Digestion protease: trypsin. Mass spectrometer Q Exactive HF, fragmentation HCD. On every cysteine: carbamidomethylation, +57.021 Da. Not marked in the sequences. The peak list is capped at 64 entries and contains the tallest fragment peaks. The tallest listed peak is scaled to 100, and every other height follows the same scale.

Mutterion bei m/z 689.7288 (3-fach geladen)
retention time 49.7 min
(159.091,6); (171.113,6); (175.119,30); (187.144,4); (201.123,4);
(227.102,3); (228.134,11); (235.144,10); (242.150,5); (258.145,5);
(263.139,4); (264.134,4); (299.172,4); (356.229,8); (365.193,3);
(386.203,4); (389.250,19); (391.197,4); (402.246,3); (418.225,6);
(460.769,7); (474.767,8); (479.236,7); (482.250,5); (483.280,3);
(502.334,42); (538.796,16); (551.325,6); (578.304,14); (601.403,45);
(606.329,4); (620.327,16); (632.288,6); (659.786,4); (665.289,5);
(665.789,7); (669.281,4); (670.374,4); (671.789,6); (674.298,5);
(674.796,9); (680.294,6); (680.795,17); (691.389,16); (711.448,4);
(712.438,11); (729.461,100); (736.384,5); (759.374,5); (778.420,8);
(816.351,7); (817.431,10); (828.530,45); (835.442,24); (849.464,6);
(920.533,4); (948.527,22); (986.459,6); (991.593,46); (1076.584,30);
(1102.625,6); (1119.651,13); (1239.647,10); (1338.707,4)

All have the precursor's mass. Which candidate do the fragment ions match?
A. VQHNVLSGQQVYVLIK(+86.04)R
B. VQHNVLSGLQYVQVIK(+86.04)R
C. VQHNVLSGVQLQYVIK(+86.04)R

B fits best.

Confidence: fairly confident
Ion assignments: internal GL 171.113; y1 175.119; internal LS 201.123; b2 228.134; internal YV-28 235.144; internal LQ 242.150; internal LSG 258.145; internal YV 263.139; internal GLQ 299.172; b3 365.193; internal SGLQ 386.203; y2 389.250; internal QYV 391.197; b8^2+ 418.225; b9^2+ 474.767; b4 479.236; y3 502.334; b10^2+ 538.796; b5 578.304; y4 601.403; b11^2+ 620.327; b6 691.389; y5-17 712.438; y5 729.461; b7 778.420; b8-18 817.431; y6 828.530; b8 835.442; y15^2+ 920.533; b9 948.527; y7 991.593; b10 1076.584; y8-17 1102.625; y8 1119.651; b11 1239.647; b12 1338.707